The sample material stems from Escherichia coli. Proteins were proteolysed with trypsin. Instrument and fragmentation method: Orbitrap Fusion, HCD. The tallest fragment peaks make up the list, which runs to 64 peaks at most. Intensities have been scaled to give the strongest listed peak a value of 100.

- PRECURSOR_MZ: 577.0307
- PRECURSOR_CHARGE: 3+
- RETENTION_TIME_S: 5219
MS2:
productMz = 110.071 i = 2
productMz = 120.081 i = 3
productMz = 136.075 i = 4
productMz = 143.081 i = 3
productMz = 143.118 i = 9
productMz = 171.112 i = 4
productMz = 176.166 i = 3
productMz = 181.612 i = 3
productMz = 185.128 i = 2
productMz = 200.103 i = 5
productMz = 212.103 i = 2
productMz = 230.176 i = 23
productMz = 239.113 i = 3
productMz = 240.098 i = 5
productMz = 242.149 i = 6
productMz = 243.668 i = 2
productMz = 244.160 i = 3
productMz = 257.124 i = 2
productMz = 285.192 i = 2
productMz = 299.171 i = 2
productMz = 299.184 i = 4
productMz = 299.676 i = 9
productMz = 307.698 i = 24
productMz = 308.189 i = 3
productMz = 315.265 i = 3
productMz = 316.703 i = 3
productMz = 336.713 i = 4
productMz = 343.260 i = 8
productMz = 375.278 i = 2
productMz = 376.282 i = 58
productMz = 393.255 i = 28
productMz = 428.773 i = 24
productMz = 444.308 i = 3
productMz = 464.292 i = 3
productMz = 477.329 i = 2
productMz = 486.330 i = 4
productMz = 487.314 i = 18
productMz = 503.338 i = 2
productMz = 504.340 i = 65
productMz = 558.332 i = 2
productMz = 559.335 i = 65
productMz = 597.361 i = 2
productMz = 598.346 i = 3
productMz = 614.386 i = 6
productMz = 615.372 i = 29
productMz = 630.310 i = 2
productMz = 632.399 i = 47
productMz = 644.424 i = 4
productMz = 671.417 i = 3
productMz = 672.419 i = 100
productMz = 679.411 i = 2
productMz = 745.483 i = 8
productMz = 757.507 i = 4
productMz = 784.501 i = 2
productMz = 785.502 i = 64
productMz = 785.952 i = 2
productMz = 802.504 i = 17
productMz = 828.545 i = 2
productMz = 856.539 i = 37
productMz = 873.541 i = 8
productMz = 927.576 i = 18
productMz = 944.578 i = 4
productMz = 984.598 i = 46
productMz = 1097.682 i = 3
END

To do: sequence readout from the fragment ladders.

The precursor sits at m/z 577.0307 with charge 3+, so the neutral mass is 1728.070 Da.

The y-ion series, read from the C-terminus, with a start of 19.018 (water plus a proton):
y1 376.282: +357.264 = K(+229.16)
y2 504.340: +128.058 = Q
y3 632.399: +128.059 = Q
y4 745.483: +113.084 = L/I
y5 802.504: +57.021 = G
y6 873.541: +71.037 = A
y7 944.578: +71.037 = A
From the last y ion to the whole peptide (MH+): 784.50 = residues left unassigned

b ladder (N-terminus first), start = proton (1.007):
b1 343.260: +342.253 = L/I with the terminal +229.16
b2 444.308: +101.048 = T
b3 559.335: +115.027 = D
b4 672.419: +113.084 = L/I
b5 785.502: +113.083 = L/I
b6 856.539: +71.037 = A
b7 927.576: +71.037 = A
b8 984.598: +57.022 = G
b9 1097.682: +113.084 = L/I
Last b -> MH+ - H2O (whole peptide): 613.38 = residues left unassigned

Record: peptide [TMT6plex]-LTDILAAGLQQK[TMT6plex], matched; mass 1728.055 Da, calculated. The masses do not tell L from I, so that choice is not read from the ladders.

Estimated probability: 99%
Labelled peaks: internal AA (143.081); internal GL-CO (143.118); internal GL (171.112); internal LA (185.128); internal AAG (200.103); internal LQ (242.149); y2-NH3(2+) (244.160); internal QQ (257.124); internal GLQ (299.171); y3-NH3(2+) (308.189); a1 (315.265); y3(2+) (316.703); b1 (343.260); y1 (376.282); b2 (444.308); y2-H2O (486.330); y2-NH3 (487.314); y2 (504.340); b3 (559.335); y3-H2O (614.386); y3-NH3 (615.372); y3 (632.399); a4 (644.424); b4 (672.419); y4 (745.483); a5 (757.507); b5 (785.502); y5 (802.504); a6 (828.545); b6 (856.539); y6 (873.541); b7 (927.576); y7 (944.578); b8 (984.598); b9 (1097.682)